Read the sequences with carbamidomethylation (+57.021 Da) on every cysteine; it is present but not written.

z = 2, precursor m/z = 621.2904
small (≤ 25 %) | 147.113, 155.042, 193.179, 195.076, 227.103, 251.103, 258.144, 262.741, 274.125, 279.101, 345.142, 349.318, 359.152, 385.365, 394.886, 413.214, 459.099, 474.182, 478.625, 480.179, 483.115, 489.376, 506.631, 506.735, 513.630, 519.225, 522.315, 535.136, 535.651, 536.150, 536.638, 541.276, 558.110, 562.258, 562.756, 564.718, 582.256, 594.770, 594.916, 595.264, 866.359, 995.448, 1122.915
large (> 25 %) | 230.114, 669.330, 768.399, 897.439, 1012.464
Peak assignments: [(147.113, "y1 +K"), (413.214, "y3 +HE"), (541.276, "y4 +Q"), (669.330, "y5 +Q"), (768.399, "y6 +V"), (897.439, "y7 +E"), (1012.464, "y8 +D"), (506.735, "y8^2"), (230.114, "b2 +TQ"), (345.142, "b3 +D"), (474.182, "b4 +E"), (258.144, "y2-H2O"), (995.448, "y8-NH3"), (562.258, "y9-NH3^2")]
Sequences that fit:
* TQDEVQQHEK (confident)
PTMs: none
Molecular formula: C50H80N16O21
Mass error: -1.7 ppm
Intensity explained: 57%
Cleavages seen: 7 of 9
Stretches of unproven order: T1-Q2, H8-E9

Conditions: organism=Homo sapiens. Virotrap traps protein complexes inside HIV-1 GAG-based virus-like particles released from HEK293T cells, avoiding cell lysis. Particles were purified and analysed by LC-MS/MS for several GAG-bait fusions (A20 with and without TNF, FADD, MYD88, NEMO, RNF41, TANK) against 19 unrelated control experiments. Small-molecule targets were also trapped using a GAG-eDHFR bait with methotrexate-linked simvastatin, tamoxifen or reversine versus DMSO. Experimental condition: strain: HEK293T; material: virus-like particles; genotype: GAG-TANK bait. The proteins were cleaved with trypsin. The method of fragmentation was HCD.